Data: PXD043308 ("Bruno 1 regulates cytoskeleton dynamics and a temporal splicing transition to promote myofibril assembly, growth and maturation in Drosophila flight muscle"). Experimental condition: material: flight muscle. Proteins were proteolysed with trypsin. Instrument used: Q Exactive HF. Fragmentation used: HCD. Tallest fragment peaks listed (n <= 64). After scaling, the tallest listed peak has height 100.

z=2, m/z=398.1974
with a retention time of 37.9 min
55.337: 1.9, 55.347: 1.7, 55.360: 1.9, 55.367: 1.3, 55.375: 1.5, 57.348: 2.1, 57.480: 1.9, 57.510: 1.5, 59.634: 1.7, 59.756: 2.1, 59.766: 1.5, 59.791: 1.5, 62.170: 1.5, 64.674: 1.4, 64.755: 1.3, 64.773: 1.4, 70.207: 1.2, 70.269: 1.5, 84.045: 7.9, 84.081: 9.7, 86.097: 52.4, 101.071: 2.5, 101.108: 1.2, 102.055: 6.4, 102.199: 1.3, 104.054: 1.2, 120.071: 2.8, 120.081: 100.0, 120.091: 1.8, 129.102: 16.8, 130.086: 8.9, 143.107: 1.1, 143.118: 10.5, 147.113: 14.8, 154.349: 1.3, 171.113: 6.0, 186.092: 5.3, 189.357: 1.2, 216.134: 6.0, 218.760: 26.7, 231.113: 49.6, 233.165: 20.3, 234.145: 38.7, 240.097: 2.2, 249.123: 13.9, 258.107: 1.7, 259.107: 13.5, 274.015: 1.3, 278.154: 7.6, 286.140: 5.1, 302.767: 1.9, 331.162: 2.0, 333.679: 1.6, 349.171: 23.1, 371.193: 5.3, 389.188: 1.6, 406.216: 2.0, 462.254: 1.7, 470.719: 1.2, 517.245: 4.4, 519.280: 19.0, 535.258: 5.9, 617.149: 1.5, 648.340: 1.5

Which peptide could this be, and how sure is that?
EFGLDSK, probability 99%

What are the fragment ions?
147.11 -> y(1) +K | 234.15 -> y(2) +S | 349.17 -> y(3) +D | 462.25 -> y(4) +L | 519.28 -> y(5) +G | 333.68 -> y(6)++ +F | 129.10 -> y(1)-H2O | 130.09 -> y(1)-NH3 | 216.13 -> y(2)-H2O | 331.16 -> y(3)-H2O | 648.34 -> y(6)-H2O | 259.11 -> b(2)-H2O | 102.06 -> a(1) | 249.12 -> a(2) | 389.19 -> p-H2O++ | 143.12 -> int(GL-CO) | 171.11 -> int(GL) | 286.14 -> int(GLD) | 84.05 -> Imm-E-H2O | 84.08 -> Imm-K-NH3 | 86.10 -> Imm-L/I | 101.11 -> Imm-K | 120.08 -> Imm-F

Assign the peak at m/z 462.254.
m/z 462.254 is assigned as y(4), that is, the last 4 residues (LDSK), charge 1+.

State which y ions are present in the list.
y1, y2, y3, y4, y5 and y6.